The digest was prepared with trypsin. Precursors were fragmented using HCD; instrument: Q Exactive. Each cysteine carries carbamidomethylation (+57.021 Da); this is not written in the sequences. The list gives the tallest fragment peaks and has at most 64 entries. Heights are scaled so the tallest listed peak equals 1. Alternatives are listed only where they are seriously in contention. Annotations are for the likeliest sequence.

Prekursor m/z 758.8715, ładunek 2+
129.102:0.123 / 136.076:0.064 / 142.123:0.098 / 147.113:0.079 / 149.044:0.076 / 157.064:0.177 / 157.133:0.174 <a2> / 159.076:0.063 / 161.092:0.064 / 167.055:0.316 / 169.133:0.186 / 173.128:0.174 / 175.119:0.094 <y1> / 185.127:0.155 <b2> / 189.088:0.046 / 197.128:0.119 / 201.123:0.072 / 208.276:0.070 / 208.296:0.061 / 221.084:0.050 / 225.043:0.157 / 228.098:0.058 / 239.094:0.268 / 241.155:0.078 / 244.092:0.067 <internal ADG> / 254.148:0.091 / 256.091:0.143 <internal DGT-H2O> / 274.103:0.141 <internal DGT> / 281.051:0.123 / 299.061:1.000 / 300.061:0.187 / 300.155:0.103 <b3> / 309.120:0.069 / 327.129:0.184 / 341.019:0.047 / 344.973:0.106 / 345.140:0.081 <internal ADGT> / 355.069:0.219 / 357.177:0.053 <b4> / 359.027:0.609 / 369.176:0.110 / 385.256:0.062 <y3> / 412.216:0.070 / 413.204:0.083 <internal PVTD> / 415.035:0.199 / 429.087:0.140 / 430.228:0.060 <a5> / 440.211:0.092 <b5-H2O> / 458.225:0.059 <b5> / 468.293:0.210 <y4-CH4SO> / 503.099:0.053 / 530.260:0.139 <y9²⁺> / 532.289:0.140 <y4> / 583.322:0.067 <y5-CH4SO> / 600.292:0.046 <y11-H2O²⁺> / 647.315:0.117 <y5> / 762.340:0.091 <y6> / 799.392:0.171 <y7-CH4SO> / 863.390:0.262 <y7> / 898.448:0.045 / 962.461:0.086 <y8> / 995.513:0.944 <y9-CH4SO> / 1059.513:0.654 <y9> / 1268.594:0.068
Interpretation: LADGTPVTDDM(ox)PIR
Confidence: highly likely, 85%
Other possibilities: LADGTPISDDM(ox)PIR, less likely, 15%
Another sequence also explains some of the peaks.
Chemical formula: C63H105N17O24S
Calculated mass: 1515.7239 Da
Matched intensity: 43%
Bond coverage: 11 of 13
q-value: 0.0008
Precursor neutral mass: 1515.728 Da
Stretches of unproven order: L1-A2, P12-I13